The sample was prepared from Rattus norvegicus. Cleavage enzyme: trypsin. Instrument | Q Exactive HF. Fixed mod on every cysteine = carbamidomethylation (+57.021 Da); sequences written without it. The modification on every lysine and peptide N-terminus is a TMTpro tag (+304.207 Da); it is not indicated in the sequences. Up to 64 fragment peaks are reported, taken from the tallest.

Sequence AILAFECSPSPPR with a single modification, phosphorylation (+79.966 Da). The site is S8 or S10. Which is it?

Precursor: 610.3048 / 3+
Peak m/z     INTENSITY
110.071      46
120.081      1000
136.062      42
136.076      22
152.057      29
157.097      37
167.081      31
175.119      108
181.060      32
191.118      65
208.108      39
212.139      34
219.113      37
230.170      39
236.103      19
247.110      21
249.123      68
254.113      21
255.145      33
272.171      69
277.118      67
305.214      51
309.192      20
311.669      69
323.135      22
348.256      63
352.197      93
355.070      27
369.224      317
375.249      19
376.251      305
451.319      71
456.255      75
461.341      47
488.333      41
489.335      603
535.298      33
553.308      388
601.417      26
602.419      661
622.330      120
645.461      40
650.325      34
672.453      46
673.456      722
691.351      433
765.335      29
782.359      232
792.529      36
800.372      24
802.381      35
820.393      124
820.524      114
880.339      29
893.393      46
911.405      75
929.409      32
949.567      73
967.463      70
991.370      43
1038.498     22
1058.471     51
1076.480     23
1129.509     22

The location is S8: AILAFECS[+79.9663]PSPPR. What is seen for y4 at 456.255 and y5 at 553.308 fits S8 and does not fit S10.

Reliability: 99%
Peak assignments:
175.119: y1 +R
272.171: y2 +P
369.224: y3 +P
456.255: y4 +S
553.308: y5 +P
880.339: y7 +CS[+79.9663]
376.251: b1 +A
489.335: b2 +I
602.419: b3 +L
673.456: b4 +A
820.524: b5 +F
949.567: b6 +E
255.145: y2-NH3
352.197: y3-NH3
535.298: y5-H2O
622.330: y6-H3PO4
311.669: y6-H3PO4²⁺
782.359: y7-H3PO4
911.405: y8-H3PO4
991.370: y8-H2O
1058.471: y9-H3PO4
1129.509: y10-H3PO4
348.256: a1
461.341: a2
645.461: a4
792.529: a5
191.118: int(AF-CO)
219.113: int(AF)
249.123: int(FE-CO)
277.118: int(FE)
120.081: immonium F
305.214: cleaved tag